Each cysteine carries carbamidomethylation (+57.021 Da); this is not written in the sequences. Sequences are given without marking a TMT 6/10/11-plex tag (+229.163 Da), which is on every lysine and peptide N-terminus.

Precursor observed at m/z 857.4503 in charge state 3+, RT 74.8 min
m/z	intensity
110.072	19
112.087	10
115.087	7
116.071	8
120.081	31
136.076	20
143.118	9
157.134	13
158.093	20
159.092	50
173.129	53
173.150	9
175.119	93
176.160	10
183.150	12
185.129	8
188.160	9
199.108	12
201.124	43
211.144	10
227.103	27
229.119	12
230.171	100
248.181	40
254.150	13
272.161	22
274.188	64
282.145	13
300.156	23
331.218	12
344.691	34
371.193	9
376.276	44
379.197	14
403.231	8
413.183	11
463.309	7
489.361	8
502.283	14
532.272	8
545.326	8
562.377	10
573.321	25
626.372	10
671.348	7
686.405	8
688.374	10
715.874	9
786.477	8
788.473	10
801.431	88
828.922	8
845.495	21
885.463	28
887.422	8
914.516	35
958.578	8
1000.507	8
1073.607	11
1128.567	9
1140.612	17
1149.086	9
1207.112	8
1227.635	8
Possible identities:
1) TGNALDLPEWVQLTDREEVR [firm]
Elemental formula: C109[13C]4H181N30[15N]O37
Calculated mass: 2569.3339 Da
Precursor error: -1.9 ppm
Bond coverage: 12 of 19
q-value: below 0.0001
Source protein: Transcription antitermination protein NusB (nusB, Q8GIR7)
Location: 94-113
Measured neutral mass: 2569.329 Da
Matched peaks: 112.087 -> imm. R-17; 157.134 -> internal AL-28; 158.093 -> y1-17; 159.092 -> imm. W; 175.119 -> y1; 183.150 -> internal LP-28; 185.129 -> internal AL; 199.108 -> internal PE-28; 201.124 -> internal LD-28; 211.144 -> internal LP; 227.103 -> internal PE; 229.119 -> internal LD; 230.171 -> cleaved tag; 274.188 -> y2; 300.156 -> internal ALD; 331.218 -> b1; 344.691 -> y5^2+; 403.231 -> y3; 413.183 -> internal PEW; 502.283 -> b3; 532.272 -> y4; 545.326 -> a4; 573.321 -> b4; 671.348 -> y5-17; 686.405 -> b5; 688.374 -> y5; 715.874 -> y11^2+; 801.431 -> b6; 828.922 -> y13^2+; 885.463 -> y14^2+; 887.422 -> y7-17; 914.516 -> b7; 1000.507 -> y8-17; 1128.567 -> y9-17; 1140.612 -> b9; 1149.086 -> b18^2+; 1227.635 -> y10-17

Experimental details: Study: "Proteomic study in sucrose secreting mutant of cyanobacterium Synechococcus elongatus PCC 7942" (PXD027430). The sample under study is from Synechococcus elongatus PCC 7942 = FACHB-805. Experimental condition: strain: PCC 7942. Digested with trypsin. Tandem mass spectra were obtained on Q Exactive HF.